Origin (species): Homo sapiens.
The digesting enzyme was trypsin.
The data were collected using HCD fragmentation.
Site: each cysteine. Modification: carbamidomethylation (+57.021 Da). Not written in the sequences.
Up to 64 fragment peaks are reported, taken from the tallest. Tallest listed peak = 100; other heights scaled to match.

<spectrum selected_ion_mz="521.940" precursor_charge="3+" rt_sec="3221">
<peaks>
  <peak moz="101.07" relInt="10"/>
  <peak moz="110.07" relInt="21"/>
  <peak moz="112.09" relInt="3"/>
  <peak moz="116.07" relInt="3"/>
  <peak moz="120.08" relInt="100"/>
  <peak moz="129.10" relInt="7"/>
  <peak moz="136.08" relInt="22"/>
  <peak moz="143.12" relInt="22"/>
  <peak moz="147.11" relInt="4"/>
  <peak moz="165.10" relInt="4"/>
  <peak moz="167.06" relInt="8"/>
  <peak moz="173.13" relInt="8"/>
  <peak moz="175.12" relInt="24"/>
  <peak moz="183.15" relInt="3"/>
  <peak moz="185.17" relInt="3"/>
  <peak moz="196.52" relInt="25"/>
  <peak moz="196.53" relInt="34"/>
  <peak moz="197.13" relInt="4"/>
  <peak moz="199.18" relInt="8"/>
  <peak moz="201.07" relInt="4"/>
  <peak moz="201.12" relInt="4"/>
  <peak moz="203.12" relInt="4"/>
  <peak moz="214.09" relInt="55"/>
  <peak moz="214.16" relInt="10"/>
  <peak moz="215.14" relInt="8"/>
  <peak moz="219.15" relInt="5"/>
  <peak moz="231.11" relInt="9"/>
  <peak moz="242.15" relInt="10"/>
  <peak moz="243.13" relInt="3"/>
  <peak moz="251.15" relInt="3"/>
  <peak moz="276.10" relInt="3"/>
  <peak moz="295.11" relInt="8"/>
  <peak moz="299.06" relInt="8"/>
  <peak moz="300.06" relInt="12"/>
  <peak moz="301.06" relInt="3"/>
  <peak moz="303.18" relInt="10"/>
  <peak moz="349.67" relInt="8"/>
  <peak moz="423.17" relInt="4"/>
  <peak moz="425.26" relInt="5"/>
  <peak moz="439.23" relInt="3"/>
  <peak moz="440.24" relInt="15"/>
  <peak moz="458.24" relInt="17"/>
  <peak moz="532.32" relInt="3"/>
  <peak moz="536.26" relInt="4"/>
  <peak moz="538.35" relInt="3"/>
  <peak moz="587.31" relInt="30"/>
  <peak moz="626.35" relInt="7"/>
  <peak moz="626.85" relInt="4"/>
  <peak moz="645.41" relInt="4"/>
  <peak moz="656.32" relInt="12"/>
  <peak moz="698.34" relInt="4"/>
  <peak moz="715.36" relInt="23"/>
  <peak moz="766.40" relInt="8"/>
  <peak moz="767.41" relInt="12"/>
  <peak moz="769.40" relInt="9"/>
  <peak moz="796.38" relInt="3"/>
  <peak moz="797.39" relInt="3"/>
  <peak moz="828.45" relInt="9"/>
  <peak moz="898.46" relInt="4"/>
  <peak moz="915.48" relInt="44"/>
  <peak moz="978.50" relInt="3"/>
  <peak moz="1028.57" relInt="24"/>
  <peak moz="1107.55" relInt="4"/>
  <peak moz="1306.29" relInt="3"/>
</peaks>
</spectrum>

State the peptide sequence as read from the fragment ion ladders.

In neutral form, the 3+ precursor at m/z 521.940 has a mass of 1562.798 Da.

The y series goes from the C-terminus, and its starting value is water plus a proton (19.018):
y1 175.12: +156.10 = R
y2 303.18: +128.06 = Q
y3 440.24: +137.06 = H
y4 587.31: +147.07 = F
y5 715.36: +128.05 = Q
y6 828.45: +113.09 = L/I
y7 915.48: +87.03 = S
y8 1028.57: +113.09 = L/I
Going from the last y ion to the whole peptide (MH+): 535.24 = an open gap

b ladder as read from the N-terminus, with a proton (1.007) as the base:
b2 295.11: +294.10 = a gap (could be F + M(+15.99), or M + Y, in either order)
b3 423.17: +128.06 = Q
b4 536.26: +113.09 = L/I

These steps get as far as <gap 294.10>QLLSLQFHQR, leaving the gaps open. Each L may be isoleucine.

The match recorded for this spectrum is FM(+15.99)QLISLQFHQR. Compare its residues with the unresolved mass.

FM(+15.99) weighs 294.104, for the gap of 294.10.
Total: 1562.803 Da calculated, 1562.798 Da from the precursor.

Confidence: 90%
Ion assignments:
  175.12 y1
  303.18 y2
  440.24 y3
  587.31 y4
  715.36 y5
  828.45 y6
  915.48 y7
  458.24 y7^2+
  1028.57 y8
  295.11 b2
  423.17 b3
  536.26 b4
  698.34 y5-17
  349.67 y5-17^2+
  898.46 y7-17
  626.35 y10-18^2+
  626.85 y10-17^2+
  231.11 b2-64
  1107.55 b9-17
  173.13 int. IS-28
  201.12 int. IS
  214.16 int. QL-28
  242.15 int. QL
  276.10 int. M(+15.99)Q
  101.07 imm. Q
  110.07 imm. H
  112.09 imm. R-17
  120.08 imm. F